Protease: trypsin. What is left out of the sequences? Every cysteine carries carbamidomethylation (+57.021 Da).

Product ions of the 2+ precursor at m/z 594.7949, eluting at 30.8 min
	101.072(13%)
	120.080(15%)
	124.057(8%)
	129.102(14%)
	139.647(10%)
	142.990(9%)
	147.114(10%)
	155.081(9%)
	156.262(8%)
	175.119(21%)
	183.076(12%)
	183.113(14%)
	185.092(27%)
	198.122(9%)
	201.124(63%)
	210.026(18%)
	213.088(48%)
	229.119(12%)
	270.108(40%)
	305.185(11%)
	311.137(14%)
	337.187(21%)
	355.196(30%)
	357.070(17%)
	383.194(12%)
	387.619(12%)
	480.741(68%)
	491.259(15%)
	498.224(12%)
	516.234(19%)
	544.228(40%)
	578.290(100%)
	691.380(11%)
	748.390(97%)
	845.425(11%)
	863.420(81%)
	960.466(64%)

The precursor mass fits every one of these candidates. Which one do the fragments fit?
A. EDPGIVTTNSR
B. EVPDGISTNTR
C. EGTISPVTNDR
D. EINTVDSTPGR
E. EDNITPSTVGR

EVPDGISTNTR (B).

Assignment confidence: high, 99%
Matched peaks:
  175.119 y1
  185.092 PD-CO internal
  201.124 a2
  213.088 PD internal
  229.119 b2
  270.108 PDG internal
  337.187 y6-H2O^2+
  383.194 PDGI internal
  480.741 y9^2+
  491.259 y4
  498.224 b5
  578.290 y5
  691.380 y6
  748.390 y7
  863.420 y8
  960.466 y9